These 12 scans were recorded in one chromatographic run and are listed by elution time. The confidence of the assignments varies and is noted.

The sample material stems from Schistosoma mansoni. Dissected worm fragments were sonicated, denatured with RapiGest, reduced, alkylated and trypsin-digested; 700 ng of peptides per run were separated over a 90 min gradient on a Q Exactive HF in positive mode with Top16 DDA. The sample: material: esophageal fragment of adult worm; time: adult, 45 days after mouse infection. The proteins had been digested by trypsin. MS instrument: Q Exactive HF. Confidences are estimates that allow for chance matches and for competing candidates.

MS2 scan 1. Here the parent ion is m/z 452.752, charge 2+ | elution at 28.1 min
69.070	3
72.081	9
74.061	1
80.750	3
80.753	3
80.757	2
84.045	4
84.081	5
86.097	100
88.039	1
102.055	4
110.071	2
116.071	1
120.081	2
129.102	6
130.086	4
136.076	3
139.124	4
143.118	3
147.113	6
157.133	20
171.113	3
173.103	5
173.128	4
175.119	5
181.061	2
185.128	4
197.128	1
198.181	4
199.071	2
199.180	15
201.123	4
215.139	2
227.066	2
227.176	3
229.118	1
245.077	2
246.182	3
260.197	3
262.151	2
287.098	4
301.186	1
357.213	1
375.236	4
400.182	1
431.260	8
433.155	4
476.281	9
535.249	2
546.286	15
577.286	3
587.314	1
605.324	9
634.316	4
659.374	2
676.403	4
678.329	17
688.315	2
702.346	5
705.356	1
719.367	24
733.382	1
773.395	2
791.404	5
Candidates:
1. ILTSDEVK [secure]
Theoretical neutral mass: 903.4913 Da
Annotated peaks:
69.070	3	unknown
72.081	9	immonium V
74.061	1	immonium T
80.750	3	unknown
80.753	3	unknown
80.757	2	unknown
84.045	4	immonium E-H2O
84.081	5	immonium K-NH3
86.097	100	immonium L/I
88.039	1	immonium D
102.055	4	immonium E
110.071	2	unknown
116.071	1	unknown
120.081	2	unknown
129.102	6	y1-H2O
130.086	4	y1-NH3
136.076	3	unknown
139.124	4	unknown
143.118	3	unknown
147.113	6	y1
157.133	20	unknown
171.113	3	unknown
173.103	5	unknown
173.128	4	unknown
175.119	5	unknown
181.061	2	unknown
185.128	4	unknown
197.128	1	internal LT-H2O
198.181	4	unknown
199.071	2	unknown
199.180	15	a2
201.123	4	internal EV-CO
215.139	2	internal LT
227.066	2	internal DE-H2O
227.176	3	b2
229.118	1	internal EV
245.077	2	internal DE
246.182	3	y2
260.197	3	unknown
262.151	2	unknown
287.098	4	unknown
301.186	1	unknown
357.213	1	y3-H2O
375.236	4	unknown
400.182	1	unknown
431.260	8	unknown
433.155	4	internal TSDE
476.281	9	unknown
535.249	2	unknown
546.286	15	unknown
577.286	3	y5
587.314	1	unknown
605.324	9	unknown
634.316	4	unknown
659.374	2	unknown
676.403	4	unknown
678.329	17	y6
688.315	2	unknown
702.346	5	unknown
705.356	1	unknown
719.367	24	unknown
733.382	1	unknown
773.395	2	y7-H2O
791.404	5	y7
Another precursor seems to contribute: ALNETLSR [z=2] - y1 175.119, b2 185.128, y2 262.151, y3 375.236, y4 476.281, y5 605.324, y6 719.367

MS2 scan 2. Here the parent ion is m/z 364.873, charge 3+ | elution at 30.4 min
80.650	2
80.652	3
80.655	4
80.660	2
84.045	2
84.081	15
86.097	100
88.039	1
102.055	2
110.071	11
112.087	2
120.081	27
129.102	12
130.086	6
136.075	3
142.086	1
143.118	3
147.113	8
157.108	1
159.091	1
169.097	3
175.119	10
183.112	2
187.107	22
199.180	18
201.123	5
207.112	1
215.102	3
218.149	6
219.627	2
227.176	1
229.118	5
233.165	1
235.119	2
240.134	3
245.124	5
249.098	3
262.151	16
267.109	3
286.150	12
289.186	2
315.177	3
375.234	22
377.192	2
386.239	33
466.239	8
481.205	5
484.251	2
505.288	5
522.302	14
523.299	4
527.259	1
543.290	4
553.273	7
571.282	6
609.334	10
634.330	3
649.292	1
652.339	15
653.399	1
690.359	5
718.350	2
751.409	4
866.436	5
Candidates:
1. LLDVEHPAAK [secure]
Theoretical neutral mass: 1091.5975 Da
Annotated peaks:
80.650	2	unknown
80.652	3	unknown
80.655	4	unknown
80.660	2	unknown
84.045	2	immonium E-H2O
84.081	15	immonium K-NH3
86.097	100	immonium L/I
88.039	1	immonium D
102.055	2	immonium E
110.071	11	immonium H
112.087	2	unknown
120.081	27	unknown
129.102	12	y1-H2O
130.086	6	y1-NH3
136.075	3	unknown
142.086	1	unknown
143.118	3	unknown
147.113	8	y1
157.108	1	unknown
159.091	1	unknown
169.097	3	internal PA
175.119	10	unknown
183.112	2	unknown
187.107	22	internal DV-CO
199.180	18	a2
201.123	5	y2-NH3
207.112	1	unknown
215.102	3	internal DV
218.149	6	y2
219.627	2	unknown
227.176	1	b2
229.118	5	internal LD
233.165	1	unknown
235.119	2	internal HP
240.134	3	internal PAA
245.124	5	unknown
249.098	3	internal EH-H2O
262.151	16	y5++
267.109	3	internal EH
286.150	12	unknown
289.186	2	y3
315.177	3	unknown
375.234	22	unknown
377.192	2	internal HPAA
386.239	33	y4
466.239	8	unknown
481.205	5	internal DVEH
484.251	2	unknown
505.288	5	unknown
522.302	14	unknown
523.299	4	y5
527.259	1	unknown
543.290	4	unknown
553.273	7	unknown
571.282	6	unknown
609.334	10	unknown
634.330	3	y6-H2O
649.292	1	unknown
652.339	15	y6
653.399	1	unknown
690.359	5	unknown
718.350	2	unknown
751.409	4	y7
866.436	5	y8
Another precursor seems to contribute: REPTSFISR [z=3] - y1 175.119, b2 286.150, y3 375.234, b4 484.251, y4 522.302, b5 571.282, y5 609.334, b6 718.350

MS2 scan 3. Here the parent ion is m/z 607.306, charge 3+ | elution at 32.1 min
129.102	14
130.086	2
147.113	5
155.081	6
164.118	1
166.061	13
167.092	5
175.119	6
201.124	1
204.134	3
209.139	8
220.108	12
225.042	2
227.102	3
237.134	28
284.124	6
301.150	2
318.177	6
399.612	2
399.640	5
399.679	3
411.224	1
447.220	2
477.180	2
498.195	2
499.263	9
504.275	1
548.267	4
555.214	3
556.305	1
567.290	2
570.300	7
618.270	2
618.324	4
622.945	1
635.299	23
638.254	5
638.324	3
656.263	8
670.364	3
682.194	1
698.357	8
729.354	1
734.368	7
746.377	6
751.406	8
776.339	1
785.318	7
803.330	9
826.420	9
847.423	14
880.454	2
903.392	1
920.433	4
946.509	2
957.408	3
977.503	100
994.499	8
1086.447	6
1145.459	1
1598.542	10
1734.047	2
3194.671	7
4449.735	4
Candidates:
1. IRNDAQQFTQNETVR [secure]
Theoretical neutral mass: 1818.8973 Da
Annotated peaks:
129.102	14	unknown
130.086	2	unknown
147.113	5	unknown
155.081	6	unknown
164.118	1	unknown
166.061	13	unknown
167.092	5	unknown
175.119	6	y1
201.124	1	unknown
204.134	3	unknown
209.139	8	unknown
220.108	12	unknown
225.042	2	unknown
227.102	3	unknown
237.134	28	unknown
284.124	6	unknown
301.150	2	y5-NH3++
318.177	6	unknown
399.612	2	unknown
399.640	5	unknown
399.679	3	unknown
411.224	1	unknown
447.220	2	unknown
477.180	2	unknown
498.195	2	unknown
499.263	9	b4
504.275	1	y4
548.267	4	unknown
555.214	3	unknown
556.305	1	unknown
567.290	2	unknown
570.300	7	b5
618.270	2	unknown
618.324	4	y5
622.945	1	unknown
635.299	23	unknown
638.254	5	unknown
638.324	3	unknown
656.263	8	unknown
670.364	3	a6
682.194	1	unknown
698.357	8	b6
729.354	1	y6-NH3
734.368	7	unknown
746.377	6	y6
751.406	8	unknown
776.339	1	unknown
785.318	7	unknown
803.330	9	unknown
826.420	9	b7
847.423	14	y7
880.454	2	unknown
903.392	1	unknown
920.433	4	unknown
946.509	2	unknown
957.408	3	unknown
977.503	100	unknown
994.499	8	y8
1086.447	6	unknown
1145.459	1	unknown
1598.542	10	unknown
1734.047	2	unknown
3194.671	7	unknown
4449.735	4	unknown
Another precursor seems to contribute: VHPELAYATGR [z=2] - b2 237.134, y5 567.290, y6 638.324, y7 751.406, y8 880.454, y9 977.503

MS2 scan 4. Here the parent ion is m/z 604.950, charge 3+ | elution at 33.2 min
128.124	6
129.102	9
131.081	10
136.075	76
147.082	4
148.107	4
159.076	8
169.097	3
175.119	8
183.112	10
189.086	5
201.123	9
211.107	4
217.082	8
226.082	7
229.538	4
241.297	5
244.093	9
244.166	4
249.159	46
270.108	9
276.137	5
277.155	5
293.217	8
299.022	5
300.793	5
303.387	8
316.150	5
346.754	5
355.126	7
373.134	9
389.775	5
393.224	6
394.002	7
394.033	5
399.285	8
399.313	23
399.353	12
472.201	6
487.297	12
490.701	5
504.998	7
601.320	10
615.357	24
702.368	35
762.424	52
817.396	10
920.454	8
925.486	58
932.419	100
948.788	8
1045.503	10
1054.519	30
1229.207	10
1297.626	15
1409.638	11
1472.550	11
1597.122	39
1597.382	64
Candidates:
1. ASEVENEEYFQSRPK [secure]
Theoretical neutral mass: 1811.8326 Da
Annotated peaks:
128.124	6	unknown
129.102	9	y1-H2O
131.081	10	a2
136.075	76	immonium Y
147.082	4	unknown
148.107	4	unknown
159.076	8	b2
169.097	3	unknown
175.119	8	unknown
183.112	10	unknown
189.086	5	unknown
201.123	9	unknown
211.107	4	unknown
217.082	8	unknown
226.082	7	unknown
229.538	4	unknown
241.297	5	unknown
244.093	9	unknown
244.166	4	y2
249.159	46	unknown
270.108	9	b3-H2O
276.137	5	unknown
277.155	5	unknown
293.217	8	unknown
299.022	5	unknown
300.793	5	unknown
303.387	8	unknown
316.150	5	internal SEV
346.754	5	unknown
355.126	7	internal ENE-H2O
373.134	9	internal ENE
389.775	5	unknown
393.224	6	unknown
394.002	7	unknown
394.033	5	unknown
399.285	8	unknown
399.313	23	unknown
399.353	12	unknown
472.201	6	internal EVEN
487.297	12	y4
490.701	5	unknown
504.998	7	unknown
601.320	10	unknown
615.357	24	y5
702.368	35	unknown
762.424	52	y6
817.396	10	unknown
920.454	8	unknown
925.486	58	y7
932.419	100	unknown
948.788	8	unknown
1045.503	10	unknown
1054.519	30	y8
1229.207	10	unknown
1297.626	15	y10
1409.638	11	y11-NH3
1472.550	11	unknown
1597.122	39	unknown
1597.382	64	unknown

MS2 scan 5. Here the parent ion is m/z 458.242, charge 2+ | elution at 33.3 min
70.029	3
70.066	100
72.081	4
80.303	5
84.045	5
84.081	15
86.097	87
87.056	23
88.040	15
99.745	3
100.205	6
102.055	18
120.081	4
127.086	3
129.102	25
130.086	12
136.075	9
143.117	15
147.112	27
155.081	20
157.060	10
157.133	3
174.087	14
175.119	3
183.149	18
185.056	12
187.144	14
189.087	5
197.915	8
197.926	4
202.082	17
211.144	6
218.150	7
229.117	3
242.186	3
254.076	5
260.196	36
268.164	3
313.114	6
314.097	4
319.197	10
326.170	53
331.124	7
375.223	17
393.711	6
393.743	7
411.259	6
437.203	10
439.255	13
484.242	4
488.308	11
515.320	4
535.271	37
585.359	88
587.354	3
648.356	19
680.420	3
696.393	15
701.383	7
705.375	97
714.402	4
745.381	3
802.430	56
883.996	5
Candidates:
1. NSEPLDLK [secure]
Theoretical neutral mass: 914.4709 Da
Annotated peaks:
70.029	3	unknown
70.066	100	immonium P
72.081	4	unknown
80.303	5	unknown
84.045	5	immonium E-H2O
84.081	15	immonium K-NH3
86.097	87	immonium L/I
87.056	23	a1
88.040	15	immonium D
99.745	3	unknown
100.205	6	unknown
102.055	18	immonium E
120.081	4	unknown
127.086	3	unknown
129.102	25	y1-H2O
130.086	12	y1-NH3
136.075	9	unknown
143.117	15	unknown
147.112	27	y1
155.081	20	unknown
157.060	10	unknown
157.133	3	unknown
174.087	14	a2
175.119	3	unknown
183.149	18	unknown
185.056	12	b2-NH3
187.144	14	unknown
189.087	5	unknown
197.915	8	unknown
197.926	4	unknown
202.082	17	b2
211.144	6	unknown
218.150	7	unknown
229.117	3	internal LD
242.186	3	y2-H2O
254.076	5	unknown
260.196	36	y2
268.164	3	unknown
313.114	6	b3-H2O
314.097	4	b3-NH3
319.197	10	unknown
326.170	53	internal PLD
331.124	7	b3
375.223	17	y3
393.711	6	unknown
393.743	7	unknown
411.259	6	unknown
437.203	10	unknown
439.255	13	internal PLDL
484.242	4	unknown
488.308	11	y4
515.320	4	unknown
535.271	37	unknown
585.359	88	y5
587.354	3	unknown
648.356	19	unknown
680.420	3	unknown
696.393	15	y6-H2O
701.383	7	unknown
705.375	97	unknown
714.402	4	y6
745.381	3	unknown
802.430	56	unknown
883.996	5	unknown
Another precursor seems to contribute: LPGISETAK [z=2] - b2 211.144, y2 218.150, b3 268.164, y3 319.197, y5 535.271, y6 648.356, y7 705.375, y8 802.430

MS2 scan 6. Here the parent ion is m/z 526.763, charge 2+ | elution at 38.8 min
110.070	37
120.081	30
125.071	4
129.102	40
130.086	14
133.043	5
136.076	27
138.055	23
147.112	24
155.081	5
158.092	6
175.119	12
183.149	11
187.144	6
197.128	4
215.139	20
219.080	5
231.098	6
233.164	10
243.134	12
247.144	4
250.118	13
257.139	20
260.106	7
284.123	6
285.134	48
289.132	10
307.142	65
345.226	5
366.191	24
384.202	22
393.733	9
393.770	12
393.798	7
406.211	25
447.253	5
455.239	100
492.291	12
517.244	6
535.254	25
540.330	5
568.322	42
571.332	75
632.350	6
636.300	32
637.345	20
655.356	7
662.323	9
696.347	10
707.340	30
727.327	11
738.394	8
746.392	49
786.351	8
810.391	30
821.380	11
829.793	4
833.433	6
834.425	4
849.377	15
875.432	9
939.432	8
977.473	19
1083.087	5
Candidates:
1. LENGM(+15.99)FLGR [probable]
Theoretical neutral mass: 1051.5121 Da
Annotated peaks:
110.070	37	unknown
120.081	30	immonium F
125.071	4	unknown
129.102	40	unknown
130.086	14	unknown
133.043	5	unknown
136.076	27	unknown
138.055	23	unknown
147.112	24	unknown
155.081	5	unknown
158.092	6	y1-NH3
175.119	12	y1
183.149	11	unknown
187.144	6	unknown
197.128	4	unknown
215.139	20	a2
219.080	5	unknown
231.098	6	unknown
233.164	10	unknown
243.134	12	b2
247.144	4	unknown
250.118	13	unknown
257.139	20	unknown
260.106	7	unknown
284.123	6	unknown
285.134	48	unknown
289.132	10	unknown
307.142	65	unknown
345.226	5	y3
366.191	24	unknown
384.202	22	unknown
393.733	9	unknown
393.770	12	unknown
393.798	7	unknown
406.211	25	unknown
447.253	5	unknown
455.239	100	unknown
492.291	12	y4
517.244	6	unknown
535.254	25	unknown
540.330	5	unknown
568.322	42	unknown
571.332	75	unknown
632.350	6	y6-CH4SO
636.300	32	unknown
637.345	20	unknown
655.356	7	unknown
662.323	9	unknown
696.347	10	y6
707.340	30	unknown
727.327	11	unknown
738.394	8	unknown
746.392	49	y7-CH4SO
786.351	8	unknown
810.391	30	y7
821.380	11	b7
829.793	4	unknown
833.433	6	unknown
834.425	4	unknown
849.377	15	unknown
875.432	9	y8-CH4SO
939.432	8	y8
977.473	19	unknown
1083.087	5	unknown
Another precursor seems to contribute: HFVALSTNATEVC(+57.02)K [z=3] - y1 147.112, b2 285.134, y2 307.142, b3 384.202, y3 406.211, b4 455.239, y4 535.254, b5 568.322, y5 636.300, b6 655.356, y6 707.340

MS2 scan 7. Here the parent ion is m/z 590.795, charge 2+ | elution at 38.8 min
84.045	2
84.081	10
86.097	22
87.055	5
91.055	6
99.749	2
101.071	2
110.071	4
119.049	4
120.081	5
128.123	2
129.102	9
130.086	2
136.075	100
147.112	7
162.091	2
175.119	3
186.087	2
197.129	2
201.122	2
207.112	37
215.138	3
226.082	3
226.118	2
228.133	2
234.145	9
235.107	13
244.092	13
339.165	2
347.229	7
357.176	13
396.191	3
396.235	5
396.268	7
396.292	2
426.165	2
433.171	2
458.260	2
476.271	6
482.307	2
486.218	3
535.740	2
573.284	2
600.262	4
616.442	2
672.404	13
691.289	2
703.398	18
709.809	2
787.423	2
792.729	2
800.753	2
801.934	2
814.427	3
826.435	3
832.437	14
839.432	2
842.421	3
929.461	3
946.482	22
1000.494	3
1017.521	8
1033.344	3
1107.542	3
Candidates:
1. YANELNELSK [secure]
Theoretical neutral mass: 1179.5772 Da
Annotated peaks:
84.045	2	immonium E-H2O
84.081	10	immonium K-NH3
86.097	22	immonium L/I
87.055	5	immonium N
91.055	6	unknown
99.749	2	unknown
101.071	2	unknown
110.071	4	unknown
119.049	4	unknown
120.081	5	unknown
128.123	2	unknown
129.102	9	y1-H2O
130.086	2	y1-NH3
136.075	100	immonium Y
147.112	7	y1
162.091	2	unknown
175.119	3	unknown
186.087	2	internal AN
197.129	2	unknown
201.122	2	internal LS
207.112	37	a2
215.138	3	unknown
226.082	3	internal NE-H2O
226.118	2	unknown
228.133	2	internal LN
234.145	9	y2
235.107	13	b2
244.092	13	internal NE
339.165	2	internal NEL-H2O
347.229	7	y3
357.176	13	internal NEL
396.191	3	unknown
396.235	5	unknown
396.268	7	unknown
396.292	2	unknown
426.165	2	unknown
433.171	2	unknown
458.260	2	y4-H2O
476.271	6	y4
482.307	2	unknown
486.218	3	internal ELNE
535.740	2	unknown
573.284	2	y5-NH3
600.262	4	unknown
616.442	2	unknown
672.404	13	unknown
691.289	2	unknown
703.398	18	y6
709.809	2	unknown
787.423	2	unknown
792.729	2	unknown
800.753	2	unknown
801.934	2	unknown
814.427	3	y7-H2O
826.435	3	unknown
832.437	14	y7
839.432	2	unknown
842.421	3	unknown
929.461	3	y8-NH3
946.482	22	y8
1000.494	3	y9-NH3
1017.521	8	y9
1033.344	3	unknown
1107.542	3	unknown

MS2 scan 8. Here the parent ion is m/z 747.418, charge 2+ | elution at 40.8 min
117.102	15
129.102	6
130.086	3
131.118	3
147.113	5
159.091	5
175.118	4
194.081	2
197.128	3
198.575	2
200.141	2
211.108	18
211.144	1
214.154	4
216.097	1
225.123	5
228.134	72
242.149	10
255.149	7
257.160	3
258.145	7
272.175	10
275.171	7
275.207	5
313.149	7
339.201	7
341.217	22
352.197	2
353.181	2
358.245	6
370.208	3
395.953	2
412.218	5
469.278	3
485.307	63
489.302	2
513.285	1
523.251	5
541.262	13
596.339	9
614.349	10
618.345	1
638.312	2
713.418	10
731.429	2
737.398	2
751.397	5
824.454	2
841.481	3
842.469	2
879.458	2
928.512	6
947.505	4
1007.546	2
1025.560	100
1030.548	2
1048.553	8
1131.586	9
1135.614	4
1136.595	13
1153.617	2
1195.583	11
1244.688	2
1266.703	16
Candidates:
1. VQLQPSQVEPIQK [secure]
Theoretical neutral mass: 1492.8249 Da
Annotated peaks:
117.102	15	unknown
129.102	6	y1-H2O
130.086	3	y1-NH3
131.118	3	unknown
147.113	5	y1
159.091	5	unknown
175.118	4	unknown
194.081	2	unknown
197.128	3	unknown
198.575	2	unknown
200.141	2	a2
211.108	18	b2-NH3
211.144	1	internal PI
214.154	4	internal QL-CO
216.097	1	internal SQ
225.123	5	unknown
228.134	72	b2
242.149	10	internal QL
255.149	7	unknown
257.160	3	y2-H2O
258.145	7	y2-NH3
272.175	10	unknown
275.171	7	y2
275.207	5	unknown
313.149	7	internal QPS
339.201	7	internal LQP
341.217	22	b3
352.197	2	unknown
353.181	2	unknown
358.245	6	unknown
370.208	3	internal QLQ
395.953	2	unknown
412.218	5	internal PSQV
469.278	3	b4
485.307	63	y4
489.302	2	unknown
513.285	1	y9++
523.251	5	unknown
541.262	13	internal PSQVE
596.339	9	y5-H2O
614.349	10	y5
618.345	1	unknown
638.312	2	internal PSQVEP
713.418	10	y6
731.429	2	unknown
737.398	2	unknown
751.397	5	unknown
824.454	2	y7-NH3
841.481	3	y7
842.469	2	unknown
879.458	2	unknown
928.512	6	y8
947.505	4	unknown
1007.546	2	y9-H2O
1025.560	100	y9
1030.548	2	unknown
1048.553	8	unknown
1131.586	9	unknown
1135.614	4	y10-H2O
1136.595	13	y10-NH3
1153.617	2	y10
1195.583	11	unknown
1244.688	2	unknown
1266.703	16	y11
Another precursor seems to contribute: WLM(+15.99)TSEIEVDKK [z=2] - y2 275.207, y4 489.302, y5 618.345, y6 731.429, y8 947.505, y9 1048.553, y10 1195.583

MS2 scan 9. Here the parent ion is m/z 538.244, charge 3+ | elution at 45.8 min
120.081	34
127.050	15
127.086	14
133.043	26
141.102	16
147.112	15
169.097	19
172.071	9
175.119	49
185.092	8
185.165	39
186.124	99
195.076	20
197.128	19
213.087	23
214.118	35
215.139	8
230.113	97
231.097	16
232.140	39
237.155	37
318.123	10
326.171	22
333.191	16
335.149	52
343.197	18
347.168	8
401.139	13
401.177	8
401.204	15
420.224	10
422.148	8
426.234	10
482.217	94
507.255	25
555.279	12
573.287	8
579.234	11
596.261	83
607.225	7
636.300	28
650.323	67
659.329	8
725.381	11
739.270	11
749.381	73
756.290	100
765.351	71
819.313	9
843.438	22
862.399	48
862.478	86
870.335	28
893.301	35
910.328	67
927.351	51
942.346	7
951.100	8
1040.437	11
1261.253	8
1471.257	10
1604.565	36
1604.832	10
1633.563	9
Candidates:
1. TQITELGNC(+57.02)NFC(+57.02)R [secure]
Theoretical neutral mass: 1611.7134 Da
Annotated peaks:
120.081	34	immonium F
127.050	15	unknown
127.086	14	unknown
133.043	26	immonium C(cam)
141.102	16	unknown
147.112	15	unknown
169.097	19	unknown
172.071	9	internal GN
175.119	49	y1
185.092	8	unknown
185.165	39	unknown
186.124	99	unknown
195.076	20	unknown
197.128	19	internal IT-H2O
213.087	23	b2-NH3
214.118	35	unknown
215.139	8	internal IT
230.113	97	b2
231.097	16	internal TE
232.140	39	unknown
237.155	37	unknown
318.123	10	y2-NH3
326.171	22	b3-NH3
333.191	16	unknown
335.149	52	y2
343.197	18	b3
347.168	8	unknown
401.139	13	unknown
401.177	8	unknown
401.204	15	internal TELG
420.224	10	unknown
422.148	8	internal C(+57.02)NF
426.234	10	b4-H2O
482.217	94	y3
507.255	25	unknown
555.279	12	b5-H2O
573.287	8	b5
579.234	11	y4-NH3
596.261	83	y4
607.225	7	unknown
636.300	28	unknown
650.323	67	unknown
659.329	8	unknown
725.381	11	b7-H2O
739.270	11	y5-NH3
749.381	73	unknown
756.290	100	y5
765.351	71	unknown
819.313	9	unknown
843.438	22	unknown
862.399	48	unknown
862.478	86	unknown
870.335	28	y6
893.301	35	unknown
910.328	67	y7-NH3
927.351	51	y7
942.346	7	unknown
951.100	8	unknown
1040.437	11	y8
1261.253	8	unknown
1471.257	10	unknown
1604.565	36	unknown
1604.832	10	unknown
1633.563	9	unknown
Another precursor seems to contribute: NVIIESSWK [z=2] - y1 147.112, b2 214.118, y2 333.191, y3 420.224, y4 507.255, y5 636.300, y6 749.381

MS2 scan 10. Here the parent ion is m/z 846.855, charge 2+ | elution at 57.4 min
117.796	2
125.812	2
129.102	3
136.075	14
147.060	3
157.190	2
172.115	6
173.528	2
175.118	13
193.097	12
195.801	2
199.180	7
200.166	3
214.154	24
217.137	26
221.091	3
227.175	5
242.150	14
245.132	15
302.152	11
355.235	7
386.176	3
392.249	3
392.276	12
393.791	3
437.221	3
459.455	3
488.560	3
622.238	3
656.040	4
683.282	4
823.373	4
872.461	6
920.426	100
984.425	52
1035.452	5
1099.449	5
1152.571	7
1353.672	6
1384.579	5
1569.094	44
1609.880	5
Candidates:
1. MLGYEDPGFTEM(+15.99)MR [uncertain]
2. MLGYEDPGFTEMM(+15.99)R [uncertain]
The peaks do not settle the modification site.
Annotated peaks (best match):
117.796	2	unknown
125.812	2	unknown
129.102	3	unknown
136.075	14	immonium Y
147.060	3	unknown
157.190	2	unknown
172.115	6	unknown
173.528	2	unknown
175.118	13	y1
193.097	12	unknown
195.801	2	unknown
199.180	7	unknown
200.166	3	unknown
214.154	24	unknown
217.137	26	a2
221.091	3	unknown
227.175	5	unknown
242.150	14	unknown
245.132	15	b2
302.152	11	b3
355.235	7	unknown
386.176	3	unknown
392.249	3	unknown
392.276	12	unknown
393.791	3	unknown
437.221	3	unknown
459.455	3	unknown
488.560	3	unknown
622.238	3	unknown
656.040	4	unknown
683.282	4	y5
823.373	4	y7-CH4SO
872.461	6	unknown
920.426	100	y8-CH4SO
984.425	52	y8
1035.452	5	y9-CH4SO
1099.449	5	y9
1152.571	7	unknown
1353.672	6	unknown
1384.579	5	y12-CH4SO
1569.094	44	unknown
1609.880	5	unknown

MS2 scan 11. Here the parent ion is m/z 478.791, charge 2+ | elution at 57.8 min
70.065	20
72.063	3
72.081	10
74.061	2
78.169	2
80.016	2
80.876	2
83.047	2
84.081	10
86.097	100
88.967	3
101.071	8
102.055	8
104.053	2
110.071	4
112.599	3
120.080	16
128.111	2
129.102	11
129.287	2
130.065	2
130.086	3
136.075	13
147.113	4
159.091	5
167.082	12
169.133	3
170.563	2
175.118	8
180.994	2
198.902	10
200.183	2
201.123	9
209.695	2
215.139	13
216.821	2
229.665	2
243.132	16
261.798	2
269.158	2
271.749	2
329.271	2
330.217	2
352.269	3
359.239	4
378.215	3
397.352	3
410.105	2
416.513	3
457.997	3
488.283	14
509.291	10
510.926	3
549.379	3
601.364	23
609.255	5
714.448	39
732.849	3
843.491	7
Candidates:
1. LELIEALR [secure]
Theoretical neutral mass: 955.5702 Da
Annotated peaks:
70.065	20	unknown
72.063	3	unknown
72.081	10	unknown
74.061	2	unknown
78.169	2	unknown
80.016	2	unknown
80.876	2	unknown
83.047	2	unknown
84.081	10	unknown
86.097	100	immonium L/I
88.967	3	unknown
101.071	8	unknown
102.055	8	immonium E
104.053	2	unknown
110.071	4	unknown
112.599	3	unknown
120.080	16	unknown
128.111	2	unknown
129.102	11	unknown
129.287	2	unknown
130.065	2	unknown
130.086	3	unknown
136.075	13	unknown
147.113	4	unknown
159.091	5	unknown
167.082	12	unknown
169.133	3	unknown
170.563	2	unknown
175.118	8	y1
180.994	2	unknown
198.902	10	unknown
200.183	2	unknown
201.123	9	unknown
209.695	2	unknown
215.139	13	a2
216.821	2	unknown
229.665	2	unknown
243.132	16	b2
261.798	2	unknown
269.158	2	unknown
271.749	2	unknown
329.271	2	unknown
330.217	2	unknown
352.269	3	unknown
359.239	4	y3
378.215	3	unknown
397.352	3	unknown
410.105	2	unknown
416.513	3	unknown
457.997	3	unknown
488.283	14	y4
509.291	10	unknown
510.926	3	unknown
549.379	3	unknown
601.364	23	y5
609.255	5	unknown
714.448	39	y6
732.849	3	unknown
843.491	7	y7

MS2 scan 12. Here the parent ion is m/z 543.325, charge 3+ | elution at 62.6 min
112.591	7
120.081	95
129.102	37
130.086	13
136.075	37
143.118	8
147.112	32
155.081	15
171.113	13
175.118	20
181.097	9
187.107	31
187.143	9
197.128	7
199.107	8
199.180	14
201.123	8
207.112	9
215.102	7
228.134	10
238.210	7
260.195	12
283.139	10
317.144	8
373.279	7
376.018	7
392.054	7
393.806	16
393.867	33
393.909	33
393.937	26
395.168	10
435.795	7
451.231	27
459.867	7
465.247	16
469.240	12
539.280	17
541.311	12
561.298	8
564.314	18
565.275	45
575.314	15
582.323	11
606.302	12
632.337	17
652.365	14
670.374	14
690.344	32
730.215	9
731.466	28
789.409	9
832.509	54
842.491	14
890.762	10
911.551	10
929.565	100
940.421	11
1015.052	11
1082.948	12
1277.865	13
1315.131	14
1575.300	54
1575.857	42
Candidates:
1. QATISVVPTASSLIIK [probable]
Theoretical neutral mass: 1626.9556 Da
Annotated peaks:
112.591	7	unknown
120.081	95	unknown
129.102	37	y1-H2O
130.086	13	y1-NH3
136.075	37	unknown
143.118	8	unknown
147.112	32	y1
155.081	15	unknown
171.113	13	unknown
175.118	20	unknown
181.097	9	unknown
187.107	31	unknown
187.143	9	y3++
197.128	7	unknown
199.107	8	unknown
199.180	14	unknown
201.123	8	unknown
207.112	9	unknown
215.102	7	unknown
228.134	10	unknown
238.210	7	unknown
260.195	12	y2
283.139	10	b3-H2O
317.144	8	unknown
373.279	7	y3
376.018	7	unknown
392.054	7	unknown
393.806	16	unknown
393.867	33	unknown
393.909	33	unknown
393.937	26	unknown
395.168	10	unknown
435.795	7	unknown
451.231	27	unknown
459.867	7	unknown
465.247	16	unknown
469.240	12	unknown
539.280	17	unknown
541.311	12	unknown
561.298	8	unknown
564.314	18	unknown
565.275	45	unknown
575.314	15	unknown
582.323	11	b6-H2O
606.302	12	unknown
632.337	17	unknown
652.365	14	unknown
670.374	14	unknown
690.344	32	unknown
730.215	9	unknown
731.466	28	y7
789.409	9	unknown
832.509	54	y8
842.491	14	unknown
890.762	10	unknown
911.551	10	y9-H2O
929.565	100	y9
940.421	11	unknown
1015.052	11	unknown
1082.948	12	unknown
1277.865	13	unknown
1315.131	14	unknown
1575.300	54	unknown
1575.857	42	unknown